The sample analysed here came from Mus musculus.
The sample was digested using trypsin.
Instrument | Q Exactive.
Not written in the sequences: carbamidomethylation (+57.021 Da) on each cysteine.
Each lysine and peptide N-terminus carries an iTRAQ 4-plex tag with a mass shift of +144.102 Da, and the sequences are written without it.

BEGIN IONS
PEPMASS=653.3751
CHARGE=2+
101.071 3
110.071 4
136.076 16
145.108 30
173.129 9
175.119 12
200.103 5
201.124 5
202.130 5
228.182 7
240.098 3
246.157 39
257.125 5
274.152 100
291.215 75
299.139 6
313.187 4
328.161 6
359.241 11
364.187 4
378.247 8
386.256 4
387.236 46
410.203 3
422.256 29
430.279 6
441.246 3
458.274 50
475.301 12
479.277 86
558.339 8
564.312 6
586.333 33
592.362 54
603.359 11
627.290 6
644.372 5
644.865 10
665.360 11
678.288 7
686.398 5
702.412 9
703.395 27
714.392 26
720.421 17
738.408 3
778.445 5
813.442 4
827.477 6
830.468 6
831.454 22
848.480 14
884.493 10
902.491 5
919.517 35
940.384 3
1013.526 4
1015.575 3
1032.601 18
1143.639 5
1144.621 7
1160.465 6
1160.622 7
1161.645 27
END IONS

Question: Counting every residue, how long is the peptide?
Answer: It contains 9 residues.

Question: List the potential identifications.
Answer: {"EIAQQLGMK": 0.99}

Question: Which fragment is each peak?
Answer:
101.071	imm(Q)
145.108	whole tag
200.103	int AQ
246.157	a1
257.125	int QQ
274.152	b1
291.215	y1
313.187	int IAQ
328.161	int AQQ
359.241	a2
387.236	b2
422.256	y2
430.279	a3
441.246	int IAQQ
458.274	b3
479.277	y3
558.339	a4
586.333	b4
592.362	y4
644.372	precursor-H2O²⁺
644.865	precursor-NH3²⁺
686.398	a5
703.395	y5-NH3
714.392	b5
720.421	y5
827.477	b6
831.454	y6-NH3
848.480	y6
884.493	b7
902.491	y7-NH3
919.517	y7
1015.575	y8-NH3
1032.601	y8

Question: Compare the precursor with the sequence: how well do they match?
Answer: The expected m/z is 653.3756, making the error -0.7 ppm.

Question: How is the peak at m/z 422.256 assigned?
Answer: Ion: y2. m/z: 422.256. Corresponds to the last 2 residues (MK), charge 1+.

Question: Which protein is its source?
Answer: NADH dehydrogenase [ubiquinone] 1 alpha subcomplex subunit 10, mitochondrial (Ndufa10, Q99LC3), residues 76 to 84.